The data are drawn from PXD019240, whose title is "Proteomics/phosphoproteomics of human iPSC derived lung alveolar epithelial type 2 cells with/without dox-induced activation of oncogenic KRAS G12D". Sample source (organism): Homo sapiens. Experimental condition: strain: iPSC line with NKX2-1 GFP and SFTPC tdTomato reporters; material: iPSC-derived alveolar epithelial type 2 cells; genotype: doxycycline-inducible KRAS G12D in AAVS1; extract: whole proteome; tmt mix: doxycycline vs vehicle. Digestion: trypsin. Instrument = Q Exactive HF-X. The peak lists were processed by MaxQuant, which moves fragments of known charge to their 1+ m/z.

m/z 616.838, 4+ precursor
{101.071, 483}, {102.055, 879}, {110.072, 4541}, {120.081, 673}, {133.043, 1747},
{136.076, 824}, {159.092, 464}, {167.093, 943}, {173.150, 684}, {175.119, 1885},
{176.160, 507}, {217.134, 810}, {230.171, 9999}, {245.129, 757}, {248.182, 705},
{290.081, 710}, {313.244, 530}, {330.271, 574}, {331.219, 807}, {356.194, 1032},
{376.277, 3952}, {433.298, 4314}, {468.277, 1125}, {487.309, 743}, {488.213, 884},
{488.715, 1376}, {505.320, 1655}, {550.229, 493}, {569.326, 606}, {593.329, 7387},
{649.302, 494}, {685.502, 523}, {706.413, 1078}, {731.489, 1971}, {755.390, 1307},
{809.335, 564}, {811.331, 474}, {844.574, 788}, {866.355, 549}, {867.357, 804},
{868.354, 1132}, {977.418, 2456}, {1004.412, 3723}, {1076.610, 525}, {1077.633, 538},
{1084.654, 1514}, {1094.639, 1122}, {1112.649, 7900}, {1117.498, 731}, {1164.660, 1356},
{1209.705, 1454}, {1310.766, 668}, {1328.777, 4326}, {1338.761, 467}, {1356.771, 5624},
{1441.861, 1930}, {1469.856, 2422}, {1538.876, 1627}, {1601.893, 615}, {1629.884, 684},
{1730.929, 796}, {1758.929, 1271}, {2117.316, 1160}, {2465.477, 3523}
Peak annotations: 376.277: y1, 433.298: y2, 593.329: y3, 706.413: y4, 331.219: b1, 468.277: b2, 569.326: b3, 755.390: b5, 1112.649: b6, 1209.705: b7, 1356.771: b8, 1469.856: b9, 1629.884: b10, 1758.929: b11, 1094.639: b6-18, 1338.761: b8-18, 1084.654: a6, 1328.777: a8, 1441.861: a9, 1601.893: a10, 1730.929: a11, 217.134: int(PF-28), 245.129: int(PF), 290.081: int(C[Carbamidomethyl]E), 487.309: int(EK[TMT6plex]), 102.055: imm. E, 110.072: imm. H, 120.081: imm. F, 133.043: imm. C(cam), 230.171: whole tag
Candidate: [TMT6plex]-THTGEK[TMT6plex]PFIC[Carbamidomethyl]EIC[Carbamidomethyl]GK[TMT6plex]
Estimated probability: 99%
Modified residues: a TMT 6/10/11-plex tag on the N-terminus, a TMT 6/10/11-plex tag on K6, carbamidomethylation on C10, carbamidomethylation on C13 and a TMT 6/10/11-plex tag on K15 | Bonds covered: 13 of 14 | Protein: Zinc finger protein 652 (ZNF652, Q9Y2D9) | Location: 434-448 | Precursor neutral mass: 2463.323 Da | Order not shown by the fragments: G4-E5